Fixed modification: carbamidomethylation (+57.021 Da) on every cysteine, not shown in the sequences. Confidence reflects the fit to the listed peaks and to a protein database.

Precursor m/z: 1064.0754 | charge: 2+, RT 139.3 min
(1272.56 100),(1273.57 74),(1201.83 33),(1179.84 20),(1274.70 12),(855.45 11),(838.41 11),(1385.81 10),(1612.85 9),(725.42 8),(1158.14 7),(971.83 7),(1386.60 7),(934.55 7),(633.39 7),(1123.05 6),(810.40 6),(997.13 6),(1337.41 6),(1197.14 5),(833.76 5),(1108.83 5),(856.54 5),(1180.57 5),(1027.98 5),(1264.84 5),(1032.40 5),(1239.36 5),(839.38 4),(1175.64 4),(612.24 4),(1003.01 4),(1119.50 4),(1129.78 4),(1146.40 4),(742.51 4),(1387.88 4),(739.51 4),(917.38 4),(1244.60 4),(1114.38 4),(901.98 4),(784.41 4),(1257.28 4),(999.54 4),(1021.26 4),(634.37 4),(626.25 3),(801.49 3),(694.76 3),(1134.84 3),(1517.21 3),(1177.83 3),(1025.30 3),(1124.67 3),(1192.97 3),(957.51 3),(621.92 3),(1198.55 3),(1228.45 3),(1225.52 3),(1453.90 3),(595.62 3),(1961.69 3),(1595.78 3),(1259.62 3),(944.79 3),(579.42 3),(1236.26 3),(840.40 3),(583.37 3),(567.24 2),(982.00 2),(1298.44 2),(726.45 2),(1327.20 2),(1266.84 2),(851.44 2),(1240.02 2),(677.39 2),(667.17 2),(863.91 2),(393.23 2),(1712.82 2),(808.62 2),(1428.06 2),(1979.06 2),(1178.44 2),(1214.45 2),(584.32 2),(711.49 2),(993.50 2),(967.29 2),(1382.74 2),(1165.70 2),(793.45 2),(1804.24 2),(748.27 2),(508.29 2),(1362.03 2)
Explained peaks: b6-17 (612.24); y4 (633.39); y4 isotope (634.37); b7-17 (725.42); b7-17 isotope (726.45); b7 (742.51); b8-17 (838.41); b8-17 isotope (839.38); b8 (855.45); y10 (1272.56); y10 isotope (1273.57); y11 (1385.81); y13 (1612.85)
ID: LAACVNLIPQITSIYEWK(+8)
Match confidence: firm, 99%
Modifications: a heavy SILAC label on K18
Calculated monoisotopic mass: 2126.1325 Da
Mass error: +1.7 ppm
Organism: Homo sapiens
Order not fixed by the main ion series: L1-V5, N6-L7, P9-I14, Y15-K18

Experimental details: This one is from Homo sapiens. Recorded for this sample: strain: RPE-1; material: cell lysate; extract: GFP nanotrap immunoprecipitation; silac channels: GFP (light), GFP-SNX3 (medium), GFP-SNX12 (heavy). Digestion was done with trypsin. Spectra were acquired by CID fragmentation; the instrument was LTQ Orbitrap Velos. Fragment m/z values are accurate only to about 0.5.